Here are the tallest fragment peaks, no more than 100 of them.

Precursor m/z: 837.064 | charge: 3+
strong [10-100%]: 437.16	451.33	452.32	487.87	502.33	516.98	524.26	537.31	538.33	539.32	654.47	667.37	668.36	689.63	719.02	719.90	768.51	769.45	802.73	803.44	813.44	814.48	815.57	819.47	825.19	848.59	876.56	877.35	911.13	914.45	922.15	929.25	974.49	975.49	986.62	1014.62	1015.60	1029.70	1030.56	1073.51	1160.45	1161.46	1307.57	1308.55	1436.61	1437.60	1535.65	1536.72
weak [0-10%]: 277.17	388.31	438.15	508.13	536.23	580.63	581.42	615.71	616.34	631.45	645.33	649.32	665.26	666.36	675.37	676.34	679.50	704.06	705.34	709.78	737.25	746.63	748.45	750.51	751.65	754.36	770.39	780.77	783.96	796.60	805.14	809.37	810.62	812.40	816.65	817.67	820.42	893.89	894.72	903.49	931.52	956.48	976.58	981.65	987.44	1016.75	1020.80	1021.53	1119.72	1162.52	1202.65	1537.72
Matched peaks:
y1 451.33
y2 538.33
y3 667.37
y4 814.48
y5 974.49
y5²⁺ 487.87
y6 1073.51
y6²⁺ 537.31
y7 1202.65
y8²⁺ 675.37
b5 914.45
b7 1160.45
b8 1307.57
b8²⁺ 654.47
b9 1436.61
b9²⁺ 719.02
b10 1535.65
b10²⁺ 768.51
b11²⁺ 848.59
b12²⁺ 922.15
b13²⁺ 986.62
b14²⁺ 1029.70
y3-H2O 649.32
y5-H2O 956.48
b8-H2O²⁺ 645.33
b9-H2O²⁺ 709.78
y1 M+1 452.32
y2 M+1 539.32
y3 M+1 668.36
y4 M+1 815.57
y5 M+1 975.49
b7 M+1 1161.46
b8 M+1 1308.55
b9 M+1 1437.60
b10 M+1 1536.72
Putative peptide: [+304.2071]-TTEDYDMFEVC[+57.0215]FESK[+304.2071] (confident, 99%)
Modifications: a TMTpro tag on the N-terminus, carbamidomethylation on C11 and a TMTpro tag on K15 | Intensity explained: 60% | Bond coverage: 9 of 14 | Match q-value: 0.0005 | Organism: Homo sapiens | Cleavage: one end was not made by the enzyme | Order taken from the database: T1-Y5, D6-M7

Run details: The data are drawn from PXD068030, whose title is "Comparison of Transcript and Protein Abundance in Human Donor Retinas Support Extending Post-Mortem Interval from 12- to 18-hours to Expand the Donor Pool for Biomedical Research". The material is from Homo sapiens. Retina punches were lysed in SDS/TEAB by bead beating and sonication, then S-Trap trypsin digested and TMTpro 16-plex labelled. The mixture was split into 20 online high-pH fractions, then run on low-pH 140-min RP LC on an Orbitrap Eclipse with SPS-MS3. Sample details: material: retina (macular punch inferior to fovea); mixed in multiplex: post-mortem interval 12 h and 18 h, 7 donors; fraction: high pH fraction 22% acetonitrile. The enzyme used for digestion was trypsin. How were the spectra acquired? On Orbitrap Eclipse, using CID. Fragment masses are of low resolution, good to about 0.5 m/z.